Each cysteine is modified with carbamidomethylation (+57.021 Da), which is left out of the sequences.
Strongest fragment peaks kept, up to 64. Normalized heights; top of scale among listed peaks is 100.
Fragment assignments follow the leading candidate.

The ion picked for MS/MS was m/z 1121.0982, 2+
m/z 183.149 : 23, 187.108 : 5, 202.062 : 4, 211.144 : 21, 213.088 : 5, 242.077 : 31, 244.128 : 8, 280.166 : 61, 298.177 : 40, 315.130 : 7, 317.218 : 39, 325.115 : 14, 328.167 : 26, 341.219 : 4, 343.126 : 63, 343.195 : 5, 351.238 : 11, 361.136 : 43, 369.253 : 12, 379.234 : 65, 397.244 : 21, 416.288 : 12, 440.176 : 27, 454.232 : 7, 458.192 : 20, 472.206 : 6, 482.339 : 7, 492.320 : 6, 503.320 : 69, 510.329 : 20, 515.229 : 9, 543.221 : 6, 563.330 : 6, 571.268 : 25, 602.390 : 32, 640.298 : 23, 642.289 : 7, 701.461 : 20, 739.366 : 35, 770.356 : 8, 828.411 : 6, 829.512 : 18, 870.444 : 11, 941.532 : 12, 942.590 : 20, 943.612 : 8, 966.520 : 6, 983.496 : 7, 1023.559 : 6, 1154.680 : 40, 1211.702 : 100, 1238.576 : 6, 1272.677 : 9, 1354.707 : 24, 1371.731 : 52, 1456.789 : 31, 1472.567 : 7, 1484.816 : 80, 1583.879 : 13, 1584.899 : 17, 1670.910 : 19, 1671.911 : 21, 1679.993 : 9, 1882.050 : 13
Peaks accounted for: y3 (317.218); y4 (416.288); y5 (503.320); y6 (602.390); y7 (701.461); y8 (829.512); y9 (942.590); y11 (1154.680); y12 (1211.702); y13 (1371.731); y14 (1484.816); y15 (1583.879); y16 (1670.910); b3 (361.136); b4 (458.192); b5 (571.268); b8 (870.444); y13-NH3 (1354.707); b2-H2O (242.077); b3-H2O (343.126); b4-H2O (440.176); b6-H2O (640.298); b7-H2O (739.366); internal PL-CO (183.149); internal SV (187.108); internal PL (211.144); internal PD (213.088); internal SVG (244.128); internal PLS-H2O (280.166); internal PLS (298.177); internal IQV (341.219); internal PLSV (397.244); internal PDIQ (454.232); internal PLSVL (510.329); y16 13C (1671.911)
Peptide: (carb)-DTTPLSVLCGPDIQVVSVGIK
Match probability: 85%
Molecular formula: C97H165N25O33S
Calculated mass: 2240.1722 Da
Mass error: +4.3 ppm
Bonds covered: 15 of 20
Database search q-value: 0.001
Observed mass: 2240.182 Da
Order taken from the database: D1-T3, P11-D12, G19-K21

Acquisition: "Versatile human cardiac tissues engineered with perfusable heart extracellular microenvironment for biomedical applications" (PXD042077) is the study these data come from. Taxon: Sus scrofa domesticus. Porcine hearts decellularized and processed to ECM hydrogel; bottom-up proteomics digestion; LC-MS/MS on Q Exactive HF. Sample conditions: material: decellularized heart extracellular matrix hydrogel. The peptides result from digestion with trypsin. These are HCD spectra acquired on Q Exactive HF.